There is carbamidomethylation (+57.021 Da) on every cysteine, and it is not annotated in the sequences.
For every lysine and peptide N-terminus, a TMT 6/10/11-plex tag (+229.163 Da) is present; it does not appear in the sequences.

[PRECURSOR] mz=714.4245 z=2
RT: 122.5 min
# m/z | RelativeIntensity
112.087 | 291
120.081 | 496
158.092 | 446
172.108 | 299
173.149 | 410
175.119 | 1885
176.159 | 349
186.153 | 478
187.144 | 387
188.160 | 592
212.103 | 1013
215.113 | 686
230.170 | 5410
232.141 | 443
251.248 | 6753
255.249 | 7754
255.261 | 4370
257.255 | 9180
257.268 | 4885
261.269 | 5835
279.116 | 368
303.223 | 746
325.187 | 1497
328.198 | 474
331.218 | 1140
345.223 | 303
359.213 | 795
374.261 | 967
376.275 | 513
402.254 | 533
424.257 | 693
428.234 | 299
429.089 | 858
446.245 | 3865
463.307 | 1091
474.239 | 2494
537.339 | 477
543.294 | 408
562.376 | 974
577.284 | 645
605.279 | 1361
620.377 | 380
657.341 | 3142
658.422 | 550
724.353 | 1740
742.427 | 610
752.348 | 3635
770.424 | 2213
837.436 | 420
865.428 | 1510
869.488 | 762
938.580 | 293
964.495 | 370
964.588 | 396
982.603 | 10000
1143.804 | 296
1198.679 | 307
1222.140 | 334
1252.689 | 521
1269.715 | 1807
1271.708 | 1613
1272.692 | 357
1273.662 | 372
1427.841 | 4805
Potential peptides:
  TDPNIVLTLGR (99%)
Molecular formula: C60[13C]4H111N16[15N]O19
Precursor mass error: -0.2 ppm
Neutral mass: 1426.834 Da
Explained peaks:
- 112.087: immonium R-NH3
- 158.092: y1-NH3
- 175.119: y1
- 215.113: y2-NH3
- 230.170: intact tag
- 232.141: y2
- 303.223: a1
- 325.187: internal-PNI
- 328.198: y3-NH3
- 331.218: b1
- 345.223: y3
- 424.257: internal-PNIV
- 428.234: b2-H2O
- 446.245: b2
- 537.339: internal-PNIVL
- 543.294: b3
- 657.341: b4
- 658.422: y6
- 742.427: a5
- 770.424: b5
- 869.488: b6
- 964.588: y9-H2O
- 982.603: y9
- 1427.841: parent

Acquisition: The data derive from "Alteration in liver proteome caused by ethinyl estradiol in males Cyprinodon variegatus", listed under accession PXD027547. Taxon: Cyprinodon variegatus. Recorded for this sample: run type: fraction series; material: liver; sex: male; TMT mix: 5 ethinyl estradiol 100 ng/L pools and 5 solvent control (DMSO) pools; time: 7 days exposure. Cleavage enzyme: trypsin. The instrument used was LTQ Orbitrap Elite.